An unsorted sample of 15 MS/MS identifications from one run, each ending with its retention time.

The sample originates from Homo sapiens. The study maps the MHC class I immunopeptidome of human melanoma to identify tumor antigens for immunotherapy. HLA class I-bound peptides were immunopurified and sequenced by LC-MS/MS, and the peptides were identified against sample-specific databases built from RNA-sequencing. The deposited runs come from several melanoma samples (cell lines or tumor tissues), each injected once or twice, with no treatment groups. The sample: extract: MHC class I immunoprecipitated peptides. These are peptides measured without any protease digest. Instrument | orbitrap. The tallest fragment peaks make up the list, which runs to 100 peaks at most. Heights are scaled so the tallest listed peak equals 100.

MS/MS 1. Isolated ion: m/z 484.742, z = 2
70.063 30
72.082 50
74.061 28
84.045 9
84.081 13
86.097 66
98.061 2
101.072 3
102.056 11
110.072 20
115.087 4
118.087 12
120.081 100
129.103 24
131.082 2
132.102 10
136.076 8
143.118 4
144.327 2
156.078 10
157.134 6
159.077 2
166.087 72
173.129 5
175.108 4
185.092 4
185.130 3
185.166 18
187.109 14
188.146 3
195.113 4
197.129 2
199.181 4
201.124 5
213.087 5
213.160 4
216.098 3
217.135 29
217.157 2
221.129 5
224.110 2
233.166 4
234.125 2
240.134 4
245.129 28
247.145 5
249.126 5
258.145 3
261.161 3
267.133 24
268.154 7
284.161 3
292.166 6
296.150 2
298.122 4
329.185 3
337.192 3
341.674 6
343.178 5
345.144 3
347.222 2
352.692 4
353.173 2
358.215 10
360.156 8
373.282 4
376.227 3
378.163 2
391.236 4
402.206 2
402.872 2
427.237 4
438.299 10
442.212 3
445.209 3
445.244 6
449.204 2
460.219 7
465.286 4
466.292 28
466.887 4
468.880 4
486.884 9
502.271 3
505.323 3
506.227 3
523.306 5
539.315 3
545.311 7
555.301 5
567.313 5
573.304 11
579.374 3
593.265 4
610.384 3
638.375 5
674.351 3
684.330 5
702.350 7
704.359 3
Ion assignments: 166.087: y1 +F | 267.133: y2 +T | 245.129: b2 +PF | 358.215: b3 +L | 445.244: b4 +S | 502.271: b5 +G | 573.304: b6 +A | 702.350: b7 +E | 249.126: y2-H2O | 378.163: y3-H2O | 449.204: y4-H2O | 506.227: y5-H2O | 593.265: y6-H2O | 427.237: b4-H2O | 555.301: b6-H2O | 684.330: b7-H2O | 217.135: a2 | 545.311: a6 | 674.351: a7 | 173.129: internal LS-CO | 201.124: internal LS | 216.098: internal SGA | 233.166: internal FL-CO | 240.134: internal LSG-H2O | 258.145: internal LSG | 261.161: internal FL | 329.185: internal LSGA | 345.144: internal SGAE | 70.063: immonium P | 74.061: immonium T | 84.045: immonium E-H2O | 86.097: immonium L/I | 102.056: immonium E | 120.081: immonium F
Top candidate: PFLSGAETF
Probability: 0.99
tR = 83.5 min

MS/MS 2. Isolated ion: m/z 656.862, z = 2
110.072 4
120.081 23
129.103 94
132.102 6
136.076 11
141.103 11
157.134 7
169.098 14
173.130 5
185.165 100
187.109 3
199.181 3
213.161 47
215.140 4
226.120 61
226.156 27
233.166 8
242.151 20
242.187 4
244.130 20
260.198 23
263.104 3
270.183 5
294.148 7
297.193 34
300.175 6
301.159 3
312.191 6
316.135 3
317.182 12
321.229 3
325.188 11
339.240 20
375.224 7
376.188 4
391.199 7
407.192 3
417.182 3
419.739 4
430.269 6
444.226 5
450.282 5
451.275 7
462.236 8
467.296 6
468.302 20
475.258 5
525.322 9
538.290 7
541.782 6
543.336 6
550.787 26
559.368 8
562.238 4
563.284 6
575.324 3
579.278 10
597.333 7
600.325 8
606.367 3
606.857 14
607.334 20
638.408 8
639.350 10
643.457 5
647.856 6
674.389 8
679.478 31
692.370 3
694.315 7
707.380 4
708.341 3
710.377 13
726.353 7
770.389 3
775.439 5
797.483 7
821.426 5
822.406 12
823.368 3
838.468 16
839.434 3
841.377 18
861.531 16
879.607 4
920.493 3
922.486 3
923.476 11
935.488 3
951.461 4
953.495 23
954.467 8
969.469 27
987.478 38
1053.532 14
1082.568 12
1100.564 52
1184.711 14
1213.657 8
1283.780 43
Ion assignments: 132.102: y1 +L | 260.198: y2 +K | 375.224: y3 +D | 538.290: y4 +Y | 710.377: y6 +AT | 838.468: y7 +K | 419.739: y7²⁺ | 953.495: y8 +D | 1100.564: y9 +F | 550.787: y9²⁺ | 1213.657: y10 +L | 607.334: y10²⁺ | 213.161: b2 +VL | 475.258: b4 +FD | 674.389: b6 +KA | 775.439: b7 +T | 1053.532: b9 +YD | 242.187: y2-H2O | 692.370: y6-H2O | 935.488: y8-H2O | 1082.568: y9-H2O | 541.782: y9-H2O²⁺ | 920.493: b8-H2O | 185.165: a2 | 647.856: prec-H2O²⁺ | 376.188: internal LFD | 391.199: internal FDK | 407.192: internal YDK | 462.236: internal FDKA | 120.081: immonium F | 136.076: immonium Y
Top candidate: VLFDKATYDKL
Probability: 0.99
tR = 66.1 min

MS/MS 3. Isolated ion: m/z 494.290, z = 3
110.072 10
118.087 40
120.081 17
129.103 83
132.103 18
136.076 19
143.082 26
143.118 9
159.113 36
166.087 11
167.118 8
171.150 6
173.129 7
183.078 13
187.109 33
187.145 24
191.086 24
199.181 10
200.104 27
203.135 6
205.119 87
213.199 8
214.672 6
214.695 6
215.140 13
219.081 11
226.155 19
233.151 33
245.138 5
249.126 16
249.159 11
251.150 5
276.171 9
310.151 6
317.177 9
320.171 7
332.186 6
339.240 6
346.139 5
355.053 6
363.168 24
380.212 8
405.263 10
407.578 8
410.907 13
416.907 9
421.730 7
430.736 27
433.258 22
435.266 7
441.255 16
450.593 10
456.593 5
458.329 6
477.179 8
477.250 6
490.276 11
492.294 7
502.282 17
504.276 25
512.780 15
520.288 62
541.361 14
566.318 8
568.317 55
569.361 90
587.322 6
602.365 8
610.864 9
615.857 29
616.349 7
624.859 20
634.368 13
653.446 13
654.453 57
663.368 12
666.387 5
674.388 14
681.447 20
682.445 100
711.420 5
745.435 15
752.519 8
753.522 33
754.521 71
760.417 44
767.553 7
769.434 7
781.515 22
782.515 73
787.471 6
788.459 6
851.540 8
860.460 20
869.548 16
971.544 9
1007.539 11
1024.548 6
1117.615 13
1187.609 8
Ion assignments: 132.103: y1 +I | 233.151: y2 +T | 320.171: b2 +RY | 433.258: b3 +I | 520.288: b4 +S | 745.435: b6 +PK | 860.460: b7 +D | 430.736: b7²⁺ | 1007.539: b8 +F | 504.276: b8²⁺ | 568.317: b9²⁺ +K | 624.859: b10²⁺ +I | 215.140: y2-H2O | 502.282: b4-H2O | 421.730: b7-H2O²⁺ | 1117.615: b9-H2O | 615.857: b10-H2O²⁺ | 616.349: b10-NH3²⁺ | 666.387: b11-H2O²⁺ | 405.263: a3 | 492.294: a4 | 120.081: immonium F | 136.076: immonium Y
Top candidate: RYISPKDFKITI
Probability: 0.99
tR = 72.1 min

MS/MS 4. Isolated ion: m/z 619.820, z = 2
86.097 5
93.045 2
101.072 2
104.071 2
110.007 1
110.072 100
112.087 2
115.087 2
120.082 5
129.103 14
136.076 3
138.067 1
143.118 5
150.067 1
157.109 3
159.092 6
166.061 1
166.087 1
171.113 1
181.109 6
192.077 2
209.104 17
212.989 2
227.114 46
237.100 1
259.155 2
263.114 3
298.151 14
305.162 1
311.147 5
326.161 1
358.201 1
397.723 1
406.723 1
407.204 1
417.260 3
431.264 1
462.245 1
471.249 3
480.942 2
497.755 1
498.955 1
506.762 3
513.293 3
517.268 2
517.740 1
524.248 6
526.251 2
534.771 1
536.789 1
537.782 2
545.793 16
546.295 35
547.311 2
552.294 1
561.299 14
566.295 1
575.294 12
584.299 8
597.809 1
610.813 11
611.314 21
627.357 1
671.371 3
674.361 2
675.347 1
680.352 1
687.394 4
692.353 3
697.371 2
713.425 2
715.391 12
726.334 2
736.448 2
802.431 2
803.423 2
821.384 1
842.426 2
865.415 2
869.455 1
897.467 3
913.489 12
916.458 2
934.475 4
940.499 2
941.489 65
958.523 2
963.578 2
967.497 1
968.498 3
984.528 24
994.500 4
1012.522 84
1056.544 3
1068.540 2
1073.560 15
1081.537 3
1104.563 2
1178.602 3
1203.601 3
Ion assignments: 227.114: y2 +HA | 298.151: y3 +A | 524.248: y5 +PE | 726.334: y7 +TT | 1068.540: y9 +WR | 534.771: y9²⁺ | 171.113: b2 +GL | 513.293: b4 +WR | 715.391: b6 +TT | 358.201: b6²⁺ | 406.723: b7²⁺ +P | 941.489: b8 +E | 471.249: b8²⁺ | 1012.522: b9 +A | 506.762: b9²⁺ | 575.294: b10²⁺ +H | 209.104: y2-H2O | 865.415: y8-NH3 | 526.251: y9-NH3²⁺ | 697.371: b6-H2O | 397.723: b7-H2O²⁺ | 462.245: b8-H2O²⁺ | 994.500: b9-H2O | 497.755: b9-H2O²⁺ | 566.295: b10-H2O²⁺ | 143.118: a2 | 687.394: a6 | 913.489: a8 | 984.528: a9 | 610.813: prec-H2O²⁺ | 611.314: prec-NH3²⁺ | 86.097: immonium L/I | 110.072: immonium H | 112.087: immonium R-NH3 | 159.092: immonium W
Top candidate: GLWRTTPEAHA
Probability: 0.99
tR = 47.8 min

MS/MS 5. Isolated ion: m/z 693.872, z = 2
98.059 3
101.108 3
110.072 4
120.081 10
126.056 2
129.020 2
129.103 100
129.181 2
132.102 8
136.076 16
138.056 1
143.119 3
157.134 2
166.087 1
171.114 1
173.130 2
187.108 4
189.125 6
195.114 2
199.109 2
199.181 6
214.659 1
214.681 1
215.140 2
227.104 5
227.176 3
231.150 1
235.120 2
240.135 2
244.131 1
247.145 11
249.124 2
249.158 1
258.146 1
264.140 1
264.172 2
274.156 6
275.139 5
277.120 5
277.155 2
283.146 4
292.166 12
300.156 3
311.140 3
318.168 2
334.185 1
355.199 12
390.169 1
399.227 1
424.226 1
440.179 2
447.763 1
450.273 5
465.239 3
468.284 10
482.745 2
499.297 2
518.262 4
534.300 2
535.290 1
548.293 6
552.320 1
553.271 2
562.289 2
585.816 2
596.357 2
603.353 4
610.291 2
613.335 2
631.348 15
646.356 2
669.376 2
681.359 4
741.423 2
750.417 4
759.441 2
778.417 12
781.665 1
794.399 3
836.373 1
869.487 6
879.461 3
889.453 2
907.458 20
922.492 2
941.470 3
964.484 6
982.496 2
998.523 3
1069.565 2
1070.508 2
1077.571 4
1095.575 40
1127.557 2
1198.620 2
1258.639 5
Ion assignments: 132.102: y1 +L | 189.125: y2 +G | 318.168: y3 +E | 465.239: y4 +F | 869.487: y7 +KLY | 998.523: y8 +E | 1095.575: y9 +P | 548.293: y9²⁺ | 1258.639: y10 +Y | 292.166: b2 +KY | 518.262: b4 +PE | 646.356: b5 +K | 759.441: b6 +L | 1069.565: b8 +YF | 535.290: b8²⁺ | 1198.620: b9 +E | 171.114: y2-H2O | 300.156: y3-H2O | 610.291: y5-H2O | 1077.571: y9-H2O | 274.156: b2-H2O | 275.139: b2-NH3 | 741.423: b6-H2O | 101.108: a1 | 264.172: a2 | 355.199: internal PEK | 390.169: internal YPE | 424.226: internal LYF | 468.284: internal PEKL | 552.320: internal KLYF | 553.271: internal LYFE | 631.348: internal PEKLY | 778.417: internal PEKLYF | 120.081: immonium F | 136.076: immonium Y
Top candidate: KYPEKLYFEGL
Probability: 0.99
tR = 73.0 min

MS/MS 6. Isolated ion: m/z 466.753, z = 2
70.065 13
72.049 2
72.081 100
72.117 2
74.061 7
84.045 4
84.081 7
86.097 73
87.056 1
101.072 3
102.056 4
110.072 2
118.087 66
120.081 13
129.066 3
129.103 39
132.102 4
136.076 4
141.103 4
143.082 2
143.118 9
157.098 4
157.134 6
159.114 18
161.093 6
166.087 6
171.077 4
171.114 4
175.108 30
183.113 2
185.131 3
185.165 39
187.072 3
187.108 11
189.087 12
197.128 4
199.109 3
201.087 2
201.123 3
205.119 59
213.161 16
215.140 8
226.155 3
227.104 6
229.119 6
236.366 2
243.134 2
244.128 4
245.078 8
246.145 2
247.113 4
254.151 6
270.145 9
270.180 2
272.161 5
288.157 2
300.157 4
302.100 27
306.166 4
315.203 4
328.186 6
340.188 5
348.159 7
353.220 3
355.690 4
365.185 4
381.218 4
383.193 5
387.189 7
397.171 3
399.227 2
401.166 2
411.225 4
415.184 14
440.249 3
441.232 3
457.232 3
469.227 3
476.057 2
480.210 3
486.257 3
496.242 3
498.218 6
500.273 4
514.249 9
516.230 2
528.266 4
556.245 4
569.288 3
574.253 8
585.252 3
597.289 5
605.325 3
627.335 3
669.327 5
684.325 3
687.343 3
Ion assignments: 118.087: y1 +V | 205.119: y2 +S | 306.166: y3 +T | 605.325: y6 +EGL | 213.161: b2 +VL | 328.186: b3 +D | 457.232: b4 +E | 514.249: b5 +G | 627.335: b6 +L | 187.108: y2-H2O | 288.157: y3-H2O | 496.242: b5-H2O | 185.165: a2 | 486.257: a5 | 143.118: internal GL-CO | 161.093: internal TS-CO | 171.077: internal TS-H2O | 171.114: internal GL | 187.072: internal EG | 189.087: internal TS | 197.128: internal LT-H2O | 201.123: internal LD-CO | 215.140: internal LT | 229.119: internal LD | 245.078: internal DE | 254.151: internal GLT-H2O | 272.161: internal GLT | 300.157: internal EGL | 302.100: internal DEG | 415.184: internal LDEG | 72.081: immonium V | 74.061: immonium T | 84.045: immonium E-H2O | 86.097: immonium L/I | 102.056: immonium E
Top candidate: VLDEGLTSV
Probability: 0.99
tR = 69.5 min

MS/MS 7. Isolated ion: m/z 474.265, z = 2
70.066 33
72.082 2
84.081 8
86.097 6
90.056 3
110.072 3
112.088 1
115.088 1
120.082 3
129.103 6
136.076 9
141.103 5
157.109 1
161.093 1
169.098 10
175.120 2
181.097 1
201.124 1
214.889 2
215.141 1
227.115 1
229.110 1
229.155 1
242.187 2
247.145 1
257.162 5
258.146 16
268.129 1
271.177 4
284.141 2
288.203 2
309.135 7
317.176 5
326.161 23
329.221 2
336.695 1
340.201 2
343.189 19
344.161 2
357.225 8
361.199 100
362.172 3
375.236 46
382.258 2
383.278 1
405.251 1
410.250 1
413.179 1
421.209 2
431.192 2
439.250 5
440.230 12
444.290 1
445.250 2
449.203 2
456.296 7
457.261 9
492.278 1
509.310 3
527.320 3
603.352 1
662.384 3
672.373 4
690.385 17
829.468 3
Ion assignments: 90.056: y1 +A | 161.093: y2 +A | 258.146: y3 +P | 421.209: y4 +Y | 242.187: b2 +KL | 329.221: b3 +S | 527.320: b5 +PT | 690.385: b6 +Y | 509.310: b5-H2O | 672.373: b6-H2O | 344.161: internal PTY-H2O | 362.172: internal PTY | 449.203: internal SPTY | 70.066: immonium P | 84.081: immonium K-NH3 | 86.097: immonium L/I | 136.076: immonium Y
Top candidate: KLSPTYPAA
Probability: 0.99
tR = 46.3 min

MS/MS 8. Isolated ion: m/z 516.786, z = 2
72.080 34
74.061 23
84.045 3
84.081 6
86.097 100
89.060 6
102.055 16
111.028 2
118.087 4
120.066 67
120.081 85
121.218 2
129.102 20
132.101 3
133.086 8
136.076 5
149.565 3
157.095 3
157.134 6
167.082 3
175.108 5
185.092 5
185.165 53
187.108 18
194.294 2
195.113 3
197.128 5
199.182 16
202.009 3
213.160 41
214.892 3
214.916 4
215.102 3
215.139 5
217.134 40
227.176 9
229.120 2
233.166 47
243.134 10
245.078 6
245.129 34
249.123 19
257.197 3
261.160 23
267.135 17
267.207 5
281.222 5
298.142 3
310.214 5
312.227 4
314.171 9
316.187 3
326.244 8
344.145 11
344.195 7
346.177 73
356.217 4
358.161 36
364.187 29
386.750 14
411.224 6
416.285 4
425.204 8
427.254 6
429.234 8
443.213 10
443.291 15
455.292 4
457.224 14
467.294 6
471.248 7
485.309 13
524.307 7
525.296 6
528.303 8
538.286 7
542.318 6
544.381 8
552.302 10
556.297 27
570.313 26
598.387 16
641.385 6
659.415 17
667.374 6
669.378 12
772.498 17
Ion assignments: 120.066: y1 +T | 267.135: y2 +F | 364.187: y3 +P | 213.160: b2 +VL | 326.244: b3 +I | 455.292: b4 +E | 570.313: b5 +D | 669.378: b6 +V | 102.055: y1-H2O | 249.123: y2-H2O | 346.177: y3-H2O | 552.302: b5-H2O | 185.165: a2 | 542.318: a5 | 641.385: a6 | 187.108: internal DV-CO | 197.128: internal VP | 199.182: internal LI-CO | 215.102: internal DV | 215.139: internal IE-CO | 217.134: internal PF-CO | 227.176: internal LI | 243.134: internal IE | 245.078: internal ED | 245.129: internal PF | 344.145: internal EDV | 344.195: internal VPF | 356.217: internal LIE | 358.161: internal IED | 471.248: internal LIED | 72.080: immonium V | 74.061: immonium T | 84.045: immonium E-H2O | 86.097: immonium L/I | 120.081: immonium F
Top candidate: VLIEDVPFT
Probability: 0.99
tR = 93.2 min

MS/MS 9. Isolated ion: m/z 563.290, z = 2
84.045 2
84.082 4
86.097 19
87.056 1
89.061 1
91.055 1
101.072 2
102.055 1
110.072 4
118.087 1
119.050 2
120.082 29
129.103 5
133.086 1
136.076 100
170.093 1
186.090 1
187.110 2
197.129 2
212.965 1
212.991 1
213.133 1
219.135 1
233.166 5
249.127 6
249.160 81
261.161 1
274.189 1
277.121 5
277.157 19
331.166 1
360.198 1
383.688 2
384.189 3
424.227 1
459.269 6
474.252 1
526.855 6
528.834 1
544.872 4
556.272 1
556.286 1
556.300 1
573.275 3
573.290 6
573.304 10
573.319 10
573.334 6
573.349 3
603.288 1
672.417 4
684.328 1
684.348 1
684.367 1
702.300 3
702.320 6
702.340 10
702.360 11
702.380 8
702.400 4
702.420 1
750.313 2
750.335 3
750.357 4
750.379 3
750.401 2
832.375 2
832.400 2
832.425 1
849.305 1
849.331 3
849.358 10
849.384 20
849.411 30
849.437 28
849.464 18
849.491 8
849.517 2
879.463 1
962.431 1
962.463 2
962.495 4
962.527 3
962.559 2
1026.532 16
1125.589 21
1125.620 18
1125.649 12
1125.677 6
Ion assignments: 118.087: y1 +V | 274.189: y2 +R | 459.269: y4 +GQ | 573.304: y5 +N | 702.360: y6 +E | 849.411: y7 +F | 962.495: y8 +L | 277.157: b2 +YL | 424.227: b3 +F | 556.286: y5-NH3 | 684.348: y6-H2O | 832.400: y7-NH3 | 249.160: a2 | 186.090: internal GQ | 233.166: internal LF-CO | 249.127: internal FE-CO | 261.161: internal LF | 277.121: internal FE | 84.045: immonium E-H2O | 86.097: immonium L/I | 87.056: immonium N | 101.072: immonium Q | 102.055: immonium E | 120.082: immonium F | 136.076: immonium Y
Top candidate: YLFENGQRV
Probability: 0.99
tR = 59.5 min

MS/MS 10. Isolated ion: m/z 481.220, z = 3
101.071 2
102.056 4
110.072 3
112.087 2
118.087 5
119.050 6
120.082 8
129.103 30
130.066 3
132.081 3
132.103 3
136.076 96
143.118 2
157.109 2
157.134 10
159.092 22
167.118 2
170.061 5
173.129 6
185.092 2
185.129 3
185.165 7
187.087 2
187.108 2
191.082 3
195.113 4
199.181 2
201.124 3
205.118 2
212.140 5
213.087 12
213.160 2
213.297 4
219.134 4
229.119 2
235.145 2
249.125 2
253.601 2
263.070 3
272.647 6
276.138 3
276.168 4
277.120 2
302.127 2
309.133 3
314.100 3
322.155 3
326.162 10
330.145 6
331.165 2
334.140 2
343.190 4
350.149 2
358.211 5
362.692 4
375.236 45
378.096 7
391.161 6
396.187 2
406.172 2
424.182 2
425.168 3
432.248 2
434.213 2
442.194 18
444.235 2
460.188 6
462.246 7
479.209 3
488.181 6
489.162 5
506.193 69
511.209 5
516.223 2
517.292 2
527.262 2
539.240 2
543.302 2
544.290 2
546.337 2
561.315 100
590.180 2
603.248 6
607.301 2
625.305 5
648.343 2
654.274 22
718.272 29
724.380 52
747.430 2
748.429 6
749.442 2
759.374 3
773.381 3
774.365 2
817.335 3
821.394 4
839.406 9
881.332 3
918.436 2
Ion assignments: 118.087: y1 +V | 219.134: y2 +T | 375.236: y3 +R | 561.315: y4 +W | 724.380: y5 +Y | 362.692: y5²⁺ | 839.406: y6 +D | 276.138: b2 +KM[Oxidation] | 391.161: b3 +D | 506.193: b4 +D | 253.601: b4²⁺ | 603.248: b5 +P | 302.127: b5²⁺ | 718.272: b6 +D | 881.332: b7 +Y | 201.124: y2-H2O | 358.211: y3-NH3 | 543.302: y4-H2O | 544.290: y4-NH3 | 272.647: y4-NH3²⁺ | 821.394: y6-H2O | 212.140: b2-CH4SO | 442.194: b4-CH4SO | 488.181: b4-H2O | 489.162: b4-NH3 | 817.335: b7-CH4SO | 654.274: b10-NH3²⁺ | 185.092: internal DP-CO | 213.087: internal DP | 263.070: internal M[Oxidation]D | 322.155: internal YW-CO | 343.190: internal WR | 350.149: internal YW | 378.096: internal M[Oxidation]DD | 444.235: internal WRT | 607.301: internal YWRT | 112.087: immonium R-NH3 | 136.076: immonium Y | 159.092: immonium W
Top candidate: KM[Oxidation]DDPDYWRTV
Probability: 0.99
tR = 56.0 min

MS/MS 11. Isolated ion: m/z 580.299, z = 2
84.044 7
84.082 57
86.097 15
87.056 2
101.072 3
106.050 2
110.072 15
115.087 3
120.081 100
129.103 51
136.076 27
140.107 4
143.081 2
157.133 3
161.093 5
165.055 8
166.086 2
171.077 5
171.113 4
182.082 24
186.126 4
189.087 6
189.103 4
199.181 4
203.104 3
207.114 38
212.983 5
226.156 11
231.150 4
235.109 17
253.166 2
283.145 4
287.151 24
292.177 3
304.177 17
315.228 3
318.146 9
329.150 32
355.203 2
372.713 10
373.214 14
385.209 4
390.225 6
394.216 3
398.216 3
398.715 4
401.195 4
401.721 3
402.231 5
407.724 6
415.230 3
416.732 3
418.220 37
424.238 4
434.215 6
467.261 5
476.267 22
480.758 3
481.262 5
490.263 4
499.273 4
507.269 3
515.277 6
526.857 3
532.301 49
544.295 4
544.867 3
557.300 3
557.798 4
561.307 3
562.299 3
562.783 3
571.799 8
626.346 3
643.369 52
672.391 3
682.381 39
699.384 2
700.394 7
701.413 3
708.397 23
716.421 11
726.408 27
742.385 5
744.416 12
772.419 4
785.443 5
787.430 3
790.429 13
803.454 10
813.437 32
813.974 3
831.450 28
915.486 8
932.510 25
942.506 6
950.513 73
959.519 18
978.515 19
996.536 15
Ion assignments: 182.082: y1 +Y | 329.150: y2 +F | 742.385: y6 | 304.177: b2 +FR | 418.220: b3 +N | 515.277: b4 +P | 643.369: b5 +K | 744.416: b6 +T | 372.713: b6²⁺ | 831.450: b7 +S | 978.515: b8 +F | 287.151: b2-NH3 | 401.195: b3-NH3 | 626.346: b5-NH3 | 726.408: b6-H2O | 813.437: b7-H2O | 480.758: b8-H2O²⁺ | 390.225: a3 | 716.421: a6 | 803.454: a7 | 561.307: internal PKTSF | 84.082: immonium K-NH3 | 87.056: immonium N | 120.081: immonium F | 136.076: immonium Y
Top candidate: FRNPKTSFY
Probability: 0.99
tR = 46.7 min

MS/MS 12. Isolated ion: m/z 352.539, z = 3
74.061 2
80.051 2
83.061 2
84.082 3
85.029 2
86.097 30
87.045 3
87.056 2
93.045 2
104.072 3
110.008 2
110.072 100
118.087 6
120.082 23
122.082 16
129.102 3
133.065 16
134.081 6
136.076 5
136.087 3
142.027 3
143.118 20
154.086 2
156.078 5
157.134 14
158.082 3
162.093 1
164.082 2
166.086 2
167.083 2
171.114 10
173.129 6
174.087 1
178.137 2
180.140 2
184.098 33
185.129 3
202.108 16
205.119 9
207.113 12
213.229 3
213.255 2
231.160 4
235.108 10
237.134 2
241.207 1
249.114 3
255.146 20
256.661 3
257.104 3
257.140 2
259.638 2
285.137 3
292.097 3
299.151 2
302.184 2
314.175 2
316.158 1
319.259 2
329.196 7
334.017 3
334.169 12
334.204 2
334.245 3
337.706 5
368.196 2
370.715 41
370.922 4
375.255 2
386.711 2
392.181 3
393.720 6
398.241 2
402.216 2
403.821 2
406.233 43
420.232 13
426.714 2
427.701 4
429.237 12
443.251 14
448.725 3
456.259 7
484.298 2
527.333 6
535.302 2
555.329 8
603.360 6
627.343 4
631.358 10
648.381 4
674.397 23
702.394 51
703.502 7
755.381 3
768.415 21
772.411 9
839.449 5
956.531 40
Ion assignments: 118.087: y1 +V | 255.146: y2 +H | 402.216: y3 +F | 329.196: y5²⁺ +RV | 772.411: y6 +D | 386.711: y6²⁺ | 443.251: y7²⁺ +L | 956.531: y8 +A | 171.114: b2 +VA | 555.329: b5 +LDR | 237.134: y2-H2O | 755.381: y6-NH3 | 143.118: a2 | 527.333: a5 | 456.259: internal ALDR | 86.097: immonium L/I | 110.072: immonium H | 120.082: immonium F
Top candidate: VALDRVFHV
Probability: 0.99
tR = 70.9 min

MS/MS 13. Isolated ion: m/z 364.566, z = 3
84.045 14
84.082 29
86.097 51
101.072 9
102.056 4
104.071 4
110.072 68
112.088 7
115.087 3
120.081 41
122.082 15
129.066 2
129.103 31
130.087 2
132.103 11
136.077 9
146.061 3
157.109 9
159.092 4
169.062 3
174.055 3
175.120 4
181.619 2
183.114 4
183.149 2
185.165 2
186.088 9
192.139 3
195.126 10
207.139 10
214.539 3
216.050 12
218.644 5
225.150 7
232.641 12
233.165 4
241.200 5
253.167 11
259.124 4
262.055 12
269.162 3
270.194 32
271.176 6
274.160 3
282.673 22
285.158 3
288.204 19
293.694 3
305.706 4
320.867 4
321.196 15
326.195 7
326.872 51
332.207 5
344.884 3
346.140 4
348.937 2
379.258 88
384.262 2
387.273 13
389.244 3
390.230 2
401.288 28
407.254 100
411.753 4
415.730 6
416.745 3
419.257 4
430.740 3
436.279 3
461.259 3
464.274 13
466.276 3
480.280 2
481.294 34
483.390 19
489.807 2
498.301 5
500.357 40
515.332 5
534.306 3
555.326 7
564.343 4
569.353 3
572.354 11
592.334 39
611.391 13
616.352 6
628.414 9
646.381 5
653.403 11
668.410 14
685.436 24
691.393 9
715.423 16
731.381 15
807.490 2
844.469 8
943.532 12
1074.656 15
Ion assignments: 132.103: y1 +L | 288.204: y2 +R | 401.288: y3 +L | 500.357: y4 +V | 628.414: y5 +Q | 685.436: y6 +G | 411.753: y7²⁺ +H | 270.194: b2 +RL | 407.254: b3 +H | 464.274: b4 +G | 232.641: b4²⁺ | 592.334: b5 +Q | 271.176: y2-NH3 | 384.262: y3-NH3 | 611.391: y5-NH3 | 668.410: y6-NH3 | 253.167: b2-NH3 | 389.244: b3-H2O | 390.230: b3-NH3 | 195.126: b3-H2O²⁺ | 379.258: a3 | 436.279: a4 | 186.088: internal GQ | 285.158: internal GQV | 84.045: immonium Q-NH3 | 86.097: immonium L/I | 101.072: immonium Q | 110.072: immonium H | 112.088: immonium R-NH3
Top candidate: RLHGQVLRL
Probability: 0.99
tR = 45.3 min

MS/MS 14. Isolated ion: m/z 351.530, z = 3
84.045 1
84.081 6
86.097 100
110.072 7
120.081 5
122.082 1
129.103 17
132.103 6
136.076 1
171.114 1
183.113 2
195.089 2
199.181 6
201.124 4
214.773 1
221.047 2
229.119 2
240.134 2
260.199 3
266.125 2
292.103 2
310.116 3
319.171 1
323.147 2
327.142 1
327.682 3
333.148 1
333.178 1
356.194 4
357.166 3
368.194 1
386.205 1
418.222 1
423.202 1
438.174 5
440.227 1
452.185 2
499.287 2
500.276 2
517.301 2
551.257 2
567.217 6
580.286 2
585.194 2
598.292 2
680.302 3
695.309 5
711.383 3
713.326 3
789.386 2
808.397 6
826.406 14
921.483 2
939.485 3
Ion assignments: 132.103: y1 +I | 260.199: y2 +K | 517.301: y4 +QE | 327.682: y5²⁺ +H | 711.383: y6 +G | 356.194: y6²⁺ | 826.406: y7 +D | 939.485: y8 +L | 921.483: b8 | 499.287: y4-H2O | 500.276: y4-NH3 | 319.171: y5-NH3²⁺ | 808.397: y7-H2O | 199.181: a2 | 195.089: internal GH | 201.124: internal LD-CO | 229.119: internal LD | 266.125: internal HQ | 310.116: internal DGH | 323.147: internal GHQ | 368.194: internal QEK-H2O | 386.205: internal QEK | 423.202: internal LDGH | 438.174: internal DGHQ | 84.045: immonium E-H2O | 84.081: immonium K-NH3 | 86.097: immonium L/I | 110.072: immonium H
Top candidate: ILDGHQEKI
Probability: 0.99
tR = 40.4 min

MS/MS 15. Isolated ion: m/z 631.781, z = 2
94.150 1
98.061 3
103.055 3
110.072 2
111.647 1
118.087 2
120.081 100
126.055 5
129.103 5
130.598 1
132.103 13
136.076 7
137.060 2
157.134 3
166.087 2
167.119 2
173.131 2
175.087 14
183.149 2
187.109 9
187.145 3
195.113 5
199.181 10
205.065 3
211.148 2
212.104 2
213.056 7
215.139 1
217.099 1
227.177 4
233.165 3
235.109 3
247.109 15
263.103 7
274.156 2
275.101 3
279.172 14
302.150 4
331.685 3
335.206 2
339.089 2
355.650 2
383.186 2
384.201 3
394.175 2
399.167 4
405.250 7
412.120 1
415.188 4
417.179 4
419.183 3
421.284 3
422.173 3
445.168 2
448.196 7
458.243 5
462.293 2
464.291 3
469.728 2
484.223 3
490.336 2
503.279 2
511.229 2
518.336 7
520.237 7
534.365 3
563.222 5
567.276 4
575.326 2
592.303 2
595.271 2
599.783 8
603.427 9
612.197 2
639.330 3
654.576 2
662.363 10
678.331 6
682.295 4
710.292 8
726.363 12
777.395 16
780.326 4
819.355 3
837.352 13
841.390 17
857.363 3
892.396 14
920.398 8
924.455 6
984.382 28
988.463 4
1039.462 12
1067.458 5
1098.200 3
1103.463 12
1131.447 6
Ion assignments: 132.103: y1 +I | 279.172: y2 +F | 639.330: y5 +RGM[Oxidation] | 726.363: y6 +S | 841.390: y7 +D | 988.463: y8 +F | 275.101: b2 +[Gln->pyro-Glu]-QY | 422.173: b3 +F | 780.326: b6 +DSR | 837.352: b7 +G | 419.183: b7²⁺ | 984.382: b8 +M[Oxidation] | 1131.447: b9 +F | 662.363: y6-CH4SO | 777.395: y7-CH4SO | 924.455: y8-CH4SO | 819.355: b7-H2O | 920.398: b8-CH4SO | 1067.458: b9-CH4SO | 247.109: a2 | 394.175: a3 | 1103.463: a9 | 599.783: prec-CH4SO²⁺ | 205.065: internal GM[Oxidation] | 235.109: internal FD-CO | 263.103: internal FD | 448.196: internal SRGM[Oxidation] | 120.081: immonium F | 136.076: immonium Y
Top candidate: [Gln->pyro-Glu]-QYFDSRGM[Oxidation]FI
Probability: 0.99
tR = 89.4 min